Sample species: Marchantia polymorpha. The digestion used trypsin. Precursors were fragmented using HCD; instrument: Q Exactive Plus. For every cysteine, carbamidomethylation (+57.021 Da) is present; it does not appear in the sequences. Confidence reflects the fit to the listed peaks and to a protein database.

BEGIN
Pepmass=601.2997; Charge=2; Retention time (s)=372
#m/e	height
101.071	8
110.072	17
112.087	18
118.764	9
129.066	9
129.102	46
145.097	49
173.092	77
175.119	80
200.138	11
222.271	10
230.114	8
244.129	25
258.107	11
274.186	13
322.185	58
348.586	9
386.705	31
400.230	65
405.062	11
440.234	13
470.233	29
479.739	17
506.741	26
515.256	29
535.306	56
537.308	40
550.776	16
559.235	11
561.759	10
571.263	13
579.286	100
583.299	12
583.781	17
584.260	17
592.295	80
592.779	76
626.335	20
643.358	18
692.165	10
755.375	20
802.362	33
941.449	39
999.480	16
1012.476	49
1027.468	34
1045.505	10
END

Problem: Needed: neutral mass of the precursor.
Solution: 1200.585 Da, which is the difference m/z − 1.00728 multiplied by 2.

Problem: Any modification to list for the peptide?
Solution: None.

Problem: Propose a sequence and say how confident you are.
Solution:
- TAAGEESRPQR (99%)

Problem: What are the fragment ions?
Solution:
175.12: y1
400.23: y3
643.36: y5
322.19: y5^2
386.71: y6^2
479.74: y8^2
515.26: y9^2
550.78: y10^2
173.09: b2
244.13: b3
559.24: b6
802.36: b8
626.34: y5-NH3
755.38: y6-NH3
941.45: y8-NH3
1012.48: y9-NH3
506.74: y9-NH3^2
145.10: a2
592.30: precursor-H2O^2
592.78: precursor-NH3^2
129.07: internal-AG
258.11: internal-AGE
470.23: internal-ESRP
101.07: imm(Q)
112.09: imm(R-NH3)

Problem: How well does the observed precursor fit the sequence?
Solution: From the calculated m/z, 601.2996, an error of +0.1 ppm follows.

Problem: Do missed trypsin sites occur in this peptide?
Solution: Zero missed sites.